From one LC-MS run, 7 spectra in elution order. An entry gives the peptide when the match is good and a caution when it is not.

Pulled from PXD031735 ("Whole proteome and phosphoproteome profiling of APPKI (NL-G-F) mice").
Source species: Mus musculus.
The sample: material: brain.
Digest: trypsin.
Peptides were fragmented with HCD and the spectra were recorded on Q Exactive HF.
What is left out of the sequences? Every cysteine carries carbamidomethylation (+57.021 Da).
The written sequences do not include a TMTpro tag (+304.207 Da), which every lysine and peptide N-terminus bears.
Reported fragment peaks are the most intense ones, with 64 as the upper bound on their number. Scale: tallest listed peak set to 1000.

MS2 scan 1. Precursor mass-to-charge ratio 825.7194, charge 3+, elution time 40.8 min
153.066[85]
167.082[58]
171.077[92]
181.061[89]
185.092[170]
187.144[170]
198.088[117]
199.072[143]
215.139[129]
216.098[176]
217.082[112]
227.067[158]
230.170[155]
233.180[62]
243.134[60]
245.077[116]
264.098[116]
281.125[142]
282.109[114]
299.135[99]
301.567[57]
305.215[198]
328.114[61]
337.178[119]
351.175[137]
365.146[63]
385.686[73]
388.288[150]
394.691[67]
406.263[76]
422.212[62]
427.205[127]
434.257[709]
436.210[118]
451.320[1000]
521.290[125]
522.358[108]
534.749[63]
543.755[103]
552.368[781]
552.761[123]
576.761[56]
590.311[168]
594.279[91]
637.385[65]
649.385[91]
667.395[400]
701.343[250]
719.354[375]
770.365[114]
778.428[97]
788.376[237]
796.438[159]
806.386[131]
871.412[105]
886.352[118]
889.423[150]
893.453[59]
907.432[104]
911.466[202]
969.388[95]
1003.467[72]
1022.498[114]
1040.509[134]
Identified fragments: 451.320 -> y1, 552.368 -> y2, 667.395 -> y3, 796.438 -> y4, 911.466 -> y5, 1040.509 -> y6, 434.257 -> b1, 521.290 -> b2, 649.385 -> y3-H2O, 778.428 -> y4-H2O, 893.453 -> y5-H2O, 1022.498 -> y6-H2O, 590.311 -> b3-H3PO4, 719.354 -> b4-H3PO4, 806.386 -> b5-H3PO4, 886.352 -> b5-H2O, 907.432 -> b6-H3PO4, 406.263 -> a1, 187.144 -> int(TI-CO), 198.088 -> int(TN-H2O), 199.072 -> int(ES-H2O), 215.139 -> int(TI), 216.098 -> int(TN), 217.082 -> int(ES), 227.067 -> int(ED-H2O), 243.134 -> int(IE), 245.077 -> int(ED), 305.215 -> cleaved tag
Best match: ESS[+79.9663]ESTNTTIEDEDTK isolated at M+1 (confidence 85%) or ESSES[+79.9663]TNTTIEDEDTK isolated at M+1 (confidence 5%)
The peaks do not settle the modification site.
Elemental formula: C85[13C]14H163N20[15N]4O46P | Source protein: Calcium/calmodulin-dependent protein kinase type II subunit alpha (Camk2a, P11798) | Protein positions: 329-344 | Residues whose order the peaks leave open: S3-I10

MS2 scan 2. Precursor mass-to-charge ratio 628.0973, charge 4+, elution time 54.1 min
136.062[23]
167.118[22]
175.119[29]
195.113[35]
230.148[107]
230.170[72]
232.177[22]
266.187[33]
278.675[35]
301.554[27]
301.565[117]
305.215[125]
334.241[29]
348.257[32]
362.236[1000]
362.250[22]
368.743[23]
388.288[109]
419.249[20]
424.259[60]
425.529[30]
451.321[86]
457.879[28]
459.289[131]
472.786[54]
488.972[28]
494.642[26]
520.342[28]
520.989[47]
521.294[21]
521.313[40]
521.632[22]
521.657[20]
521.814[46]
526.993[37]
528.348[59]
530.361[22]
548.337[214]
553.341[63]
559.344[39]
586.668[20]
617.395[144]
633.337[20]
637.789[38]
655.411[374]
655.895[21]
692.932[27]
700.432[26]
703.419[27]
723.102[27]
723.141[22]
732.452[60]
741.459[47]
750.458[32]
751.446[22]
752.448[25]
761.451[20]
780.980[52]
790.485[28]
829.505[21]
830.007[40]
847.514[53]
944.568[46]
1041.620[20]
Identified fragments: 451.321 -> y1, 362.236 -> b1, 459.289 -> b2, 655.411 -> b4, 520.342 -> y2-H3PO4, 617.395 -> y3-H3PO4, 334.241 -> a1, 528.348 -> a3, 167.118 -> int(PP-CO), 195.113 -> int(PP), 530.361 -> int(PK), 305.215 -> cleaved tag
Best match: GPPVPPPPKHT[+79.9663]PS[+79.9663]K isolated at M+1 (confidence 85%)
Elemental formula: C91[13C]21H183N21[15N]6O32P2 | Source protein: Myc box-dependent-interacting protein 1 (Bin1, O08539) | Protein positions: 339-352 | Residues whose order the peaks leave open: P3-V4, P5-S13

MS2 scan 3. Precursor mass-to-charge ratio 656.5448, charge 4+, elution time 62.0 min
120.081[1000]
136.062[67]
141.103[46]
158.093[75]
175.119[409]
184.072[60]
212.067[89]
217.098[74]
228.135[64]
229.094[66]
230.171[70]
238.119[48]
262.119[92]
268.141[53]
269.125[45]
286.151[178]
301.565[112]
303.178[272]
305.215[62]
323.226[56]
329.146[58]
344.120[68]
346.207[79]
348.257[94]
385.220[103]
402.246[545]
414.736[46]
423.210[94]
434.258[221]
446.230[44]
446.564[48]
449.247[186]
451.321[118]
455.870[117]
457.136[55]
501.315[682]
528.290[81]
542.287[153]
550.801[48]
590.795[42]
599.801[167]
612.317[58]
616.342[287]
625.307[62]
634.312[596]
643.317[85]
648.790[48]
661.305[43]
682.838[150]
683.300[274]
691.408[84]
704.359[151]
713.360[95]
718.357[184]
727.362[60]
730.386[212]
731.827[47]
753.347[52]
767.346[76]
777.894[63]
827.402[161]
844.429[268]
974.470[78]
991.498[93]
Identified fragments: 175.119 -> y1, 303.178 -> y2, 402.246 -> y3, 501.315 -> y4, 616.342 -> y5, 730.386 -> y6, 844.429 -> y7, 991.498 -> y8, 434.258 -> b1, 691.408 -> b3, 346.207 -> b3 2+, 414.736 -> b4 2+, 648.790 -> b7 2+, 158.093 -> y1-NH3, 286.151 -> y2-NH3, 385.220 -> y3-NH3, 713.360 -> y6-NH3, 827.402 -> y7-NH3, 974.470 -> y8-NH3, 449.247 -> b5-H3PO4 2+, 542.287 -> b6-H3PO4 2+, 599.801 -> b7-H3PO4 2+, 683.300 -> b8-H3PO4 2+, 731.827 -> b9-H3PO4 2+, 767.346 -> b10-H3PO4 2+, 228.135 -> int(VQ), 229.094 -> int(NN), 262.119 -> int(FN), 329.146 -> int(NDV), 344.120 -> int(NND), 120.081 -> immonium F, 305.215 -> cleaved tag
Best match: ETRHS[+79.9663]WDS[+79.9663]PAFNNDVVQR isolated at M+1 (confidence 99%)
Elemental formula: C100[13C]7H163N31[15N]2O40P2 | Source protein: IQ motif and SEC7 domain-containing protein 2 (Iqsec2, Q5DU25) | Protein positions: 727-744 | Residues whose order the peaks leave open: T2-R3, S5-D7, S8-A10

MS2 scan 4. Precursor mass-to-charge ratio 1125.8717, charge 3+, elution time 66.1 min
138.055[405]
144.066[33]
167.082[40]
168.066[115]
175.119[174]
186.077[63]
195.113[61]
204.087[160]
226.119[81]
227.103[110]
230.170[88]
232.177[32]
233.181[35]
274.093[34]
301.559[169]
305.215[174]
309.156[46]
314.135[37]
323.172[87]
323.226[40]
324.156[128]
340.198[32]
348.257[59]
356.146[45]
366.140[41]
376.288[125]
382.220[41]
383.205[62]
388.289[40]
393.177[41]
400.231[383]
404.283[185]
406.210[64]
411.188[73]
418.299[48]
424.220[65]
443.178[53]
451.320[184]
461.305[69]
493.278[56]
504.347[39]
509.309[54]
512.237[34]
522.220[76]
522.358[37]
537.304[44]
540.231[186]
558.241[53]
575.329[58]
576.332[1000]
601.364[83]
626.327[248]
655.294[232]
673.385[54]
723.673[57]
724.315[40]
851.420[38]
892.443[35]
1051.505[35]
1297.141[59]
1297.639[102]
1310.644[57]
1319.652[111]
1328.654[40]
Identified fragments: 175.119 -> y1, 400.231 -> y3, 626.327 -> y5, 404.283 -> b1, 461.305 -> b2, 576.332 -> b3, 673.385 -> b4, 382.220 -> y3-H2O, 383.205 -> y3-NH3, 376.288 -> a1, 323.172 -> int(PPQ), 324.156 -> int(PEP), 356.146 -> int(PEE), 424.220 -> int(PPQT), 537.304 -> int(PPQTL), 305.215 -> cleaved tag
Best match: VGDPPQTLPEEPM[+15.9949]EVQGAERTS[+79.9663]PEPQR isolated at M+1 (confidence 60%) or VGDPPQT[+79.9663]LPEEPM[+15.9949]EVQGAERTSPEPQR isolated at M+1 (confidence 20%) or VGDPPQTLPEEPM[+15.9949]EVQGAERT[+79.9663]SPEPQR isolated at M+1 (confidence 10%)
The peaks do not settle the modification site.
Source protein: Large proline-rich protein BAG6 (Bag6, Q9Z1R2) | Protein positions: 965-991

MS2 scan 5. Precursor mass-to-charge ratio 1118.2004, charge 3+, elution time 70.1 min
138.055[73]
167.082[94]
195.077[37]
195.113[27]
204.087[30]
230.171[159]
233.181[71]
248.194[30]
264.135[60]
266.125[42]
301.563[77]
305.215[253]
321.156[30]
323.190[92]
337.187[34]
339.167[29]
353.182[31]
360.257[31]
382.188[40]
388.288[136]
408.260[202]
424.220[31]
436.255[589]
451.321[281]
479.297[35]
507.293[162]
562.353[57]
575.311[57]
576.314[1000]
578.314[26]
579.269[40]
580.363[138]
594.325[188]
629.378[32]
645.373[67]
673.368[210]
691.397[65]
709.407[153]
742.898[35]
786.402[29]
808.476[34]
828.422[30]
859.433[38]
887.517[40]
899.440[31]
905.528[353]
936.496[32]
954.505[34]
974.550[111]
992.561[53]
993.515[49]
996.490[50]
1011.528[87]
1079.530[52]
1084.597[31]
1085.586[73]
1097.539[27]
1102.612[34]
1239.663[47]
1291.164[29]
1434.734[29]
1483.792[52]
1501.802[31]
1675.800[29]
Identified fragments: 451.321 -> y1, 580.363 -> y2, 709.407 -> y3, 808.476 -> y4, 905.528 -> y5, 436.255 -> b1, 507.293 -> b2, 562.353 -> y2-H2O, 691.397 -> y3-H2O, 887.517 -> y5-H2O, 974.550 -> y6-H3PO4, 1102.612 -> y7-H3PO4, 1239.663 -> y8-H3PO4, 1483.792 -> y10-H3PO4, 576.314 -> b3-H3PO4, 673.368 -> b4-H3PO4, 954.505 -> b7-H3PO4, 1011.528 -> b8-H3PO4, 1434.734 -> b13-H3PO4, 786.402 -> b14-H3PO4 2+, 408.260 -> a1, 479.297 -> a2, 195.113 -> int(PP), 266.125 -> int(HQ), 339.167 -> int(PPSG), 353.182 -> int(PPSA), 382.188 -> int(PFH), 424.220 -> int(PPSAA), 305.215 -> cleaved tag
Best match: MAS[+79.9663]PPPSGPPSAAHTPFHQS[+79.9663]PVEEK isolated at M+1 (confidence 35%) or MASPPPS[+79.9663]GPPSAAHTPFHQS[+79.9663]PVEEK isolated at M+1 (confidence 25%) or MAS[+79.9663]PPPSGPPSAAHT[+79.9663]PFHQSPVEEK isolated at M+1 (confidence 15%) or MASPPPS[+79.9663]GPPSAAHT[+79.9663]PFHQSPVEEK isolated at M+1 (confidence 10%)
The peaks do not settle the modification site.
Source protein: Microtubule-associated protein 1A (Map1a, Q9QYR6) | Protein positions: 989-1013

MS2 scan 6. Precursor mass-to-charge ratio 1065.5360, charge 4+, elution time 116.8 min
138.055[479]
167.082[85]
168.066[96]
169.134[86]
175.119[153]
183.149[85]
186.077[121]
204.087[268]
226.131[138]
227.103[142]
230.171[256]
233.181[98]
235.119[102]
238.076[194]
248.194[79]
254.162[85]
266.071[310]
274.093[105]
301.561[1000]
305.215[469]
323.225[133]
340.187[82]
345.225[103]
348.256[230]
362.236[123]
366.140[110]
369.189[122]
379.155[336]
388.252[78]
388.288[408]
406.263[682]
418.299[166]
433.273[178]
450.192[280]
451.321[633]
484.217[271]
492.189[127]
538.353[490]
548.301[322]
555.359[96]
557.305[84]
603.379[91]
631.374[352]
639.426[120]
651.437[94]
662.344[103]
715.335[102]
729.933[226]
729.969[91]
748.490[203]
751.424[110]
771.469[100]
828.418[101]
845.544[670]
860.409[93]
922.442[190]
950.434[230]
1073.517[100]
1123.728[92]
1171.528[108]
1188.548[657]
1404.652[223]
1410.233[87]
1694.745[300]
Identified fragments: 451.321 -> y1, 538.353 -> y2, 651.437 -> y3, 748.490 -> y4, 845.544 -> y5, 639.426 -> y6 2+, 433.273 -> b1, 548.301 -> b2, 662.344 -> b3, 860.409 -> b5-H3PO4, 1073.517 -> b7-H3PO4, 1188.548 -> b8-H3PO4, 369.189 -> int(DPR), 484.217 -> int(DPRD), 305.215 -> cleaved tag
Best match: QDNES[+79.9663]NVDPRDDVFGYPQQFEDKPPLSK isolated at M+2 (confidence 85%)
Elemental formula: C166[13C]21H286N41[15N]6O63P | Source protein: Ubiquitin carboxyl-terminal hydrolase 9X (Usp9x, P70398) | Protein positions: 1605-1632 | Residues whose order the peaks leave open: E4-D22

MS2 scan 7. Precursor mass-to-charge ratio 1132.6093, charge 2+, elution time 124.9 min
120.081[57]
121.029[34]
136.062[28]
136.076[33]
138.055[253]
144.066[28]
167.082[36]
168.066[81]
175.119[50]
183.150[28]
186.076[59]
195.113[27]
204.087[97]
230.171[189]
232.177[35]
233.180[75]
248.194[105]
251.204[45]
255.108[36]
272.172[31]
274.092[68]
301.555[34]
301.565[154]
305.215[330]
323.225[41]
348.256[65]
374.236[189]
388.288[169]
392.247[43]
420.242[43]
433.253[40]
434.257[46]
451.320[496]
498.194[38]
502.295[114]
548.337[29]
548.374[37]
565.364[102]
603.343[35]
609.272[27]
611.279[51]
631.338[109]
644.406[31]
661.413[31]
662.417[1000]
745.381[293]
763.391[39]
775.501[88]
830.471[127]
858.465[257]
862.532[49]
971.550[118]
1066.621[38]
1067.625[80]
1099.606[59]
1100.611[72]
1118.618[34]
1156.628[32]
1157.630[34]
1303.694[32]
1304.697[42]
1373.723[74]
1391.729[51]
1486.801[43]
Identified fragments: 451.320 -> y1, 565.364 -> y2, 662.417 -> y3, 775.501 -> y4, 862.532 -> y5, 1066.621 -> y7, 548.337 -> y2-NH3, 644.406 -> y3-H2O, 502.295 -> b2-H3PO4, 631.338 -> b3-H3PO4, 745.381 -> b4-H3PO4, 858.465 -> b5-H3PO4, 971.550 -> b6-H3PO4, 1099.606 -> b7-H3PO4, 1156.628 -> b8-H3PO4, 1303.694 -> b9-H3PO4, 120.081 -> immonium F, 305.215 -> cleaved tag, 1067.625 -> y7 iso1, 1100.611 -> b7-H3PO4 iso1, 1157.630 -> b8-H3PO4 iso1, 1304.697 -> b9-H3PO4 iso1
Best match: S[+79.9663]QENILQGFSLPNK isolated at M+1 (confidence 85%)
Elemental formula: C85[13C]14H162N21[15N]4O32P | Residues whose order the peaks leave open: S1-Q7, G8-F9